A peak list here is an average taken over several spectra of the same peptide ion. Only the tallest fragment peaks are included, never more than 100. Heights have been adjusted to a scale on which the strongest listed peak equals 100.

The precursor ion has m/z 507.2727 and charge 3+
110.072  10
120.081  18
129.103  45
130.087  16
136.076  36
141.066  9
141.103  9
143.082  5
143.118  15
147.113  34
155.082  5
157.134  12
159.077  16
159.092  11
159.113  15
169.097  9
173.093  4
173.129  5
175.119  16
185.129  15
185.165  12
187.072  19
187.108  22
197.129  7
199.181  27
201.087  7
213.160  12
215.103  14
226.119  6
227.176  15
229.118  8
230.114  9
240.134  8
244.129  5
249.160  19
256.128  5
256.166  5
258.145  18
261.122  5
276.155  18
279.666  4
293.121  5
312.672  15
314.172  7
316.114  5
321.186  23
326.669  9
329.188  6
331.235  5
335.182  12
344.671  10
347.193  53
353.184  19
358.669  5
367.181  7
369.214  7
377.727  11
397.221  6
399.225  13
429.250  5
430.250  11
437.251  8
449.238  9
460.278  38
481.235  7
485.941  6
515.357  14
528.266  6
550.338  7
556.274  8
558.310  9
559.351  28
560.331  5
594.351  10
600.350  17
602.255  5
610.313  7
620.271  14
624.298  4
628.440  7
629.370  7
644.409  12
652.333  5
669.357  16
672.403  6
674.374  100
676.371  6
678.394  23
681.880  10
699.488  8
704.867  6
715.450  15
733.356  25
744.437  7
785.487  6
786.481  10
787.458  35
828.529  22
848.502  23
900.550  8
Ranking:
  M(ox)N(deam)KTQLIDVIAEK: very strong
Modified residues: oxidation on M1 and deamidation on N2; Theoretical neutral mass: 1518.7963 Da; Intensity explained: 39%
What each peak is: 147.113 y1+; 276.155 y2+; 347.193 y3+; 460.278 y4+; 559.351 y5+; 674.374 y6+; 787.458 y7+; 900.550 y8+; 629.370 y11++; 620.271 b5+; 733.356 b6+; 367.181 b6++; 481.235 b8++; 129.103 y1-H2O+; 130.087 y1-NH3+; 258.145 y2-H2O+; 329.188 y3-H2O+; 556.274 b5-CH4SO+; 602.255 b5-H2O+; 669.357 b6-CH4SO+; 358.669 b6-NH3++; 485.941 prec-CH4SO+++; 314.172 internal-IAE; 399.225 internal-DVIA

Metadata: The sample was obtained from Escherichia coli. Fragmented by HCD.